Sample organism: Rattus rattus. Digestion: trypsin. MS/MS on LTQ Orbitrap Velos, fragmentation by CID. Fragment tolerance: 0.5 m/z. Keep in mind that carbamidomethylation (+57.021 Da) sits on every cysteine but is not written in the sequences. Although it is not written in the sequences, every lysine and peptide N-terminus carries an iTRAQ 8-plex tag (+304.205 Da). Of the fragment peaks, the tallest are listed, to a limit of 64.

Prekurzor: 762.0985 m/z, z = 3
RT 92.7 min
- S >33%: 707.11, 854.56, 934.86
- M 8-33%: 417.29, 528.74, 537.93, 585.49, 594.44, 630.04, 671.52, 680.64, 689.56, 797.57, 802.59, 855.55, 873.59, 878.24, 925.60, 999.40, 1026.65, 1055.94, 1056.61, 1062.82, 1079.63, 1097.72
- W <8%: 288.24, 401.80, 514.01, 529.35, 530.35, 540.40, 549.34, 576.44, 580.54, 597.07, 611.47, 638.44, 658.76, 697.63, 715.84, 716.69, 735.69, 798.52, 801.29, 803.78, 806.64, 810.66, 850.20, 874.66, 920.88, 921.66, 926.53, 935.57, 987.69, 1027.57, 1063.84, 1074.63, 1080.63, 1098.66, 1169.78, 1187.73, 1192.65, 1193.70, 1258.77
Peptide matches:
#1 AAELIANSLATAGD[Dehydrated]GLIELR	85%
Monoisotopic mass: 2283.2741 Da | Precursor mass error: -0.2 ppm | Intensity explained: 70% | Bond coverage: 15 of 19 | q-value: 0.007 | Measured neutral mass: 2283.274 Da | Order taken from the database: A1-E3, D14-L16
Peaks accounted for: y8 854.56 | b17^2 934.86 | y8 iso1 855.55 | b4-18 or b11-18^2 671.52 | b19^2 1055.94 | y10 1026.65 | y11-18 1079.63 | y9 925.60 | y3 417.29 | b10^2 630.04 | y7 797.57 | b18^2 999.40 | b16^2 878.24 | b8^2 537.93 | b5 802.59 | b11^2 680.64 | b9^2 594.44 | b4 689.56 | y11 1097.72 | b8-18 1056.61 | b6 873.59 | y9 iso1 926.53 | y11-18^2 540.40 | y4 530.35 | y10 iso1 1027.57 | b8 1074.63 | b3 576.44 | b5 iso1 803.78 | b6 iso1 874.66 | b9-18 1169.78 | y2 288.24 | b7 987.69 | b10 1258.77 | b9 1187.73 | y11 iso1 1098.66 | y10^2 514.01 | y11^2 549.34